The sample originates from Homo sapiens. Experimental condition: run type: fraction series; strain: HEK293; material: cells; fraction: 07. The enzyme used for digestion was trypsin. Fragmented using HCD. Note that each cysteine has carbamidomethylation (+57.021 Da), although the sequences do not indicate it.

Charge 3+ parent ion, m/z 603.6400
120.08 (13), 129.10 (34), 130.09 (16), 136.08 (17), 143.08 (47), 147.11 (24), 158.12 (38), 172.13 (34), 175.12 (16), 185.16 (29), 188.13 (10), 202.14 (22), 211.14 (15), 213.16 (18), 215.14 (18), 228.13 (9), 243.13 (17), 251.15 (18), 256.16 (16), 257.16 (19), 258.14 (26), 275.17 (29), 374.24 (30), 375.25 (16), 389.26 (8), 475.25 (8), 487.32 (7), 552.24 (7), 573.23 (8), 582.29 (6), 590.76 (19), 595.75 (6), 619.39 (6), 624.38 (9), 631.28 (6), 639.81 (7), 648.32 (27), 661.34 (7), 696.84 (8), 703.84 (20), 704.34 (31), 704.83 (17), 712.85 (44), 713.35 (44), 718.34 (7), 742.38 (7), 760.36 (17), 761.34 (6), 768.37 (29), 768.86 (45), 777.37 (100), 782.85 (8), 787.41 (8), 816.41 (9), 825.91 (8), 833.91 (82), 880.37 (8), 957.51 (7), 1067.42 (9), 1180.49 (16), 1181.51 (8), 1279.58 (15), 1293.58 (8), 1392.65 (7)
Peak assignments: y1 147.11, y2 275.17, y3 374.24, y4 487.32, y5 624.38, y10++ 648.32, y11++ 712.85, y12++ 777.37, y13++ 833.91, b1 143.08, b2 256.16, b11++ 718.34, y1-H2O 129.10, y1-NH3 130.09, y2-H2O 257.16, y2-NH3 258.14, y10-NH3++ 639.81, y11-H2O++ 703.84, y11-NH3++ 704.34, y12-H2O++ 768.37, y12-NH3++ 768.86, int. IV-CO 185.16, int. IV 213.16, int. LE-CO 215.14, int. VQ 228.13, int. LE 243.13, int. HI 251.15, immonium Y 136.08, y11++ iso1 713.35
Best hit: [Carbamyl]-VLEENQEHYHIVQK
Probability: 99%
Elemental formula: C79H121N23O26; Monoisotopic mass: 1807.8853 Da; Precursor error: +7.1 ppm; Matched intensity: 67%; Bonds covered: 9 of 13; From protein: Nuclear pore complex protein Nup107 (NUP107, P57740); Taxon: Homo sapiens; Observed mass: 1807.898 Da